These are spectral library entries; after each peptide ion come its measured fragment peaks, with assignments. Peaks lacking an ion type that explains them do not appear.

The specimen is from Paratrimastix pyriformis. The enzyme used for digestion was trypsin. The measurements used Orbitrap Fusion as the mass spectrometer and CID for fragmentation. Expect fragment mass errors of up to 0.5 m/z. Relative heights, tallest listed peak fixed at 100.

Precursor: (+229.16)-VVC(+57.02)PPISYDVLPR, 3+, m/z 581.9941
272.3 23 y2
343.2 43 b4²⁺
381.7 5 y6²⁺
385.4 20 y3
391.8 35 b5²⁺
425.4 7 y7²⁺
428.3 8 b2
448.3 75 b6²⁺
484.4 13 y4
491.8 21 b7²⁺
530.5 5 y9²⁺
560.5 6 a3
564.3 18 b8-H2O²⁺
588.3 30 b3
599.3 24 y5
600.5 7 y5 M+1
680.4 37 b10²⁺
736.8 25 b11²⁺
762.5 22 y6
831.4 8 y7-H2O
849.5 100 y7
850.6 12 y7 M+1
895.6 15 b6
1059.5 7 y9
Confidence in the match: confident